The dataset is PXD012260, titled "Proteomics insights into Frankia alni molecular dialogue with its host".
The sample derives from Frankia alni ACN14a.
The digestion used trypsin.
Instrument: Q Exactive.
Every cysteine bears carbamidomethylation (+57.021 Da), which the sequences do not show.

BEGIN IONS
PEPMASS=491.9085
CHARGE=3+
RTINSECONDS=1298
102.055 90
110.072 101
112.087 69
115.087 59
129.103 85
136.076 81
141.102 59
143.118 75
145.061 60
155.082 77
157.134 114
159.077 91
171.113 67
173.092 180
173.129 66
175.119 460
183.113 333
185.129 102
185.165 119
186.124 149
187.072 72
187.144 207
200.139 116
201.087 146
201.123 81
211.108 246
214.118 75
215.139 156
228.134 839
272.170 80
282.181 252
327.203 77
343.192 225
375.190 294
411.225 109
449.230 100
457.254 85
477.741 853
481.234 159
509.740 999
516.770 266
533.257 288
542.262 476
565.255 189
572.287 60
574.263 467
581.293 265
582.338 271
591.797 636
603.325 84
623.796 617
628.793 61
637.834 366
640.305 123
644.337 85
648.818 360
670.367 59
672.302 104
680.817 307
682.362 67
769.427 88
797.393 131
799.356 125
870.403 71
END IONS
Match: LNVEGPDEAAM[+15.9949]RR
Match confidence: confident
Modified residues: oxidation on M11 | Calculated mass: 1472.7042 Da | Precursor mass error: -0.3 ppm | Bonds covered: 7 of 12 | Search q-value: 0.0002 | Protein match: Phosphohexose mutases (manB, Q0RR89) | Order taken from the database: P6-D7, E8-R12
Peak labels:
| m/z | ion |
|---|---|
| 102.055 | imm. E |
| 112.087 | imm. R-NH3 |
| 175.119 | y(1) |
| 200.139 | a(2) |
| 211.108 | b(2)-NH3 |
| 228.134 | b(2) |
| 327.203 | b(3) |
| 343.192 | y(6)-CH4SO++ |
| 375.190 | y(6)++ |
| 449.230 | y(8)-CH4SO++ |
| 477.741 | y(9)-CH4SO++ |
| 481.234 | y(8)++ |
| 509.740 | y(9)++ |
| 542.262 | y(10)-CH4SO++ |
| 565.255 | y(10)-H2O++ |
| 574.263 | y(10)++ |
| 591.797 | y(11)-CH4SO++ |
| 623.796 | y(11)++ |
| 648.818 | y(12)-CH4SO++ |
| 672.302 | y(12)-NH3++ |
| 680.817 | y(12)++ |